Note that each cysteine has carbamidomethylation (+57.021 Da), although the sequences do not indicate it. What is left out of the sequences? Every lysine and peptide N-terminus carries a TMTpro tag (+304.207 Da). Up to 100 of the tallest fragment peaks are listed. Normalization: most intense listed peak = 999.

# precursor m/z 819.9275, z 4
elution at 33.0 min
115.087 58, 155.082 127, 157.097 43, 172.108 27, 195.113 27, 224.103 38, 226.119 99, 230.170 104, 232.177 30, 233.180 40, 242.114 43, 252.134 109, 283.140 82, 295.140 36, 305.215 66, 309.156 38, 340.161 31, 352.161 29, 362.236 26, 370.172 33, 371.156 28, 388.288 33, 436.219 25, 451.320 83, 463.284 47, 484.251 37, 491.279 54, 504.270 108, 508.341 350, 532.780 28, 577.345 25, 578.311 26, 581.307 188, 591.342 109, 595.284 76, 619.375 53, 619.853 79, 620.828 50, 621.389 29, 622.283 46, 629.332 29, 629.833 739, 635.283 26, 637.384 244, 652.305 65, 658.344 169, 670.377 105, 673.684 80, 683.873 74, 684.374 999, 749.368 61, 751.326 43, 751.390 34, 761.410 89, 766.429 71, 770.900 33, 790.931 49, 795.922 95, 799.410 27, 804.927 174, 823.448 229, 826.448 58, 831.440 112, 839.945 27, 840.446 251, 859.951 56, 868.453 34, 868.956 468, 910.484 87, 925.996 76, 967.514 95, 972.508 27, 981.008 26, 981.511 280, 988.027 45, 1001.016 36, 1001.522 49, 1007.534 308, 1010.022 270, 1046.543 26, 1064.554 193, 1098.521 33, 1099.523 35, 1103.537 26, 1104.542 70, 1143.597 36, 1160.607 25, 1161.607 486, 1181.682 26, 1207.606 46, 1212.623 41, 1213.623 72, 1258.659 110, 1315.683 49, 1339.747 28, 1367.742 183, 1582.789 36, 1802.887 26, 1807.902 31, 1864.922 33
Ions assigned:
- y(1), 451.320
- y(2), 508.341
- y(3), 637.384
- y(4), 766.429
- y(5), 823.448
- y(6), 910.484
- y(7), 1007.534
- y(7)++, 504.270
- y(8), 1064.554
- y(8)++, 532.780
- y(9), 1161.607
- y(9)++, 581.307
- y(10), 1258.659
- y(10)++, 629.833
- y(11), 1315.683
- y(11)++, 658.344
- y(13)++, 770.900
- y(14)++, 799.410
- b(1), 362.236
- b(2), 491.279
- b(3), 578.311
- b(5), 749.368
- b(6), 1181.682
- b(6)++, 591.342
- b(7)++, 619.853
- b(8), 1367.742
- b(8)++, 684.374
- b(10)++, 761.410
- b(11)++, 804.927
- b(12)++, 840.446
- b(13)++, 868.956
- b(15)++, 981.511
- b(16)++, 1010.022
- y(3)-H2O, 619.375
- y(8)-H2O, 1046.543
- y(9)-H2O, 1143.597
- y(10)-H2O++, 620.828
- b(11)-H2O++, 795.922
- b(12)-H2O++, 831.440
- b(13)-H2O++, 859.951
- b(16)-H2O++, 1001.016
- a(2), 463.284
- a(8), 1339.747
- internal-PG, 155.082
- internal-PP, 195.113
- internal-PGS-H2O, 224.103
- internal-PQ, 226.119
- internal-PGS, 242.114
- internal-GPP, 252.134
- internal-GPQ, 283.140
- internal-GPPG, 309.156
- internal-GPQG, 340.161
- internal-PGSAG, 370.172
- internal-EPGS, 371.156
- internal-PPGPS, 436.219
- tag ion, 305.215
- b(16)-H2O++ iso1, 1001.522
Proposed sequence: GESGNKGEPGSAGPQGPPGPSGEEGK
Conf.: 0.99
Also possible: -
Molecular formula: C120[13C]21H225N33[15N]6O49
Precursor error: -0.9 ppm
Explained intensity: 80%
Bond coverage: 22 of 25
From protein: Collagen alpha-2(I) chain (COL1A2, P08123)
Protein's organism: Homo sapiens

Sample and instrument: organism=Homo sapiens. Digest: trypsin. Mass spectrometer: Orbitrap Ascend. Fragmentation method: HCD.